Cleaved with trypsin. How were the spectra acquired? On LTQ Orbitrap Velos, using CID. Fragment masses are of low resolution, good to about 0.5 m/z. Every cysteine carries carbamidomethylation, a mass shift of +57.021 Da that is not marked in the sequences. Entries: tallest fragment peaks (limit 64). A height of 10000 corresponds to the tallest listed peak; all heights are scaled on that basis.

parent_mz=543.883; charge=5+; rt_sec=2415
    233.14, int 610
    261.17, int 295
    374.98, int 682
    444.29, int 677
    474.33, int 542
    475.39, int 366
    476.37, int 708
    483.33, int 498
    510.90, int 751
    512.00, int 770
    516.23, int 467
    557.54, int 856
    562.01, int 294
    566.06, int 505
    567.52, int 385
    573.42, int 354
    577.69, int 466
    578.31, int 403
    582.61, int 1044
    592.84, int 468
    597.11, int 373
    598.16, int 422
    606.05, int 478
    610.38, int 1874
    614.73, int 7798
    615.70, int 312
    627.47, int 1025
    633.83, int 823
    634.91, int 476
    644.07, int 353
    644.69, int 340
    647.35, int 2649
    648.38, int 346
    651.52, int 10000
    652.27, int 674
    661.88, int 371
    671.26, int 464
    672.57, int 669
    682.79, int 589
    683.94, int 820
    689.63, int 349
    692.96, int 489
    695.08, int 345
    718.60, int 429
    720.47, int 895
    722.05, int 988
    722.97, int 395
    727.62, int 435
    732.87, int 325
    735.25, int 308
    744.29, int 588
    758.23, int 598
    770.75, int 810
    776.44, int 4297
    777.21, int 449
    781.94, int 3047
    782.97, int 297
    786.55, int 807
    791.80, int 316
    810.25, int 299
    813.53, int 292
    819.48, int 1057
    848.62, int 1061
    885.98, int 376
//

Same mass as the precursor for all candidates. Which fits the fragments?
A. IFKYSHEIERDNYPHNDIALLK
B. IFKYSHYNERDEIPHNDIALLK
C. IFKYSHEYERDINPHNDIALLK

Answer: B, IFKYSHYNERDEIPHNDIALLK. Matches (b and y ions) = 20 for A, 24 for B and 21 for C.

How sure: near certain, 99%
Matched peaks: 261.17: b2+, 444.29: y4+, 557.54: y5+, 647.35: y16+++, 672.57: y6+, 720.47: b17+++, 722.05: y18+++, 776.44: b6+, 781.94: b19+++, 786.55: y7+, 819.48: y20+++ or b20+++, 848.62: b13++